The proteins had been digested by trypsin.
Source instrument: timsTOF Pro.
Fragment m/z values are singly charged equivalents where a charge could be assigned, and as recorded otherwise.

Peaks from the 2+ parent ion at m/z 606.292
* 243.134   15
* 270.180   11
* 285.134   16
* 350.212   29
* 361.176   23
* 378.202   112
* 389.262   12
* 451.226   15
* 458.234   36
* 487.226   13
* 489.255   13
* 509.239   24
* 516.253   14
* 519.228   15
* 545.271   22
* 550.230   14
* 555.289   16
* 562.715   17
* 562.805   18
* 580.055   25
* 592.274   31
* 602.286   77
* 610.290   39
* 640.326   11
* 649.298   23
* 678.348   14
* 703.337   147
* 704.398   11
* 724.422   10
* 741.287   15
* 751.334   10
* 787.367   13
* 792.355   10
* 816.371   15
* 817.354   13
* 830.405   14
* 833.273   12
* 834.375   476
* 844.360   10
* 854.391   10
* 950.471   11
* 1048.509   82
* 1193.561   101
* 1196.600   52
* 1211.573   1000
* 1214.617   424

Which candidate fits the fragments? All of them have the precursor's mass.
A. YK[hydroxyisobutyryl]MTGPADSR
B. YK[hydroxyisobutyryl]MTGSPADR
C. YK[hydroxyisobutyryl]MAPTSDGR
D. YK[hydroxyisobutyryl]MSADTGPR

Final answer: B, YK[hydroxyisobutyryl]MTGSPADR. Totals of matched b and y ions: 9 for A, 11 for B, 6 for C and 7 for D.

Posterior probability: 90%
Fragment assignments: y3 361.18; y4 458.23; y5 545.27; y6 602.29; y7 703.34; y8 834.38; y9 1048.51; b2 378.20; b3 509.24; b4 610.29; b9^2+ 519.23; y8-H2O 816.37; y8-NH3 817.35; y9-NH3^2+ 516.25; b4-H2O 592.27; b5-H2O 649.30; a2 350.21; parent 1211.57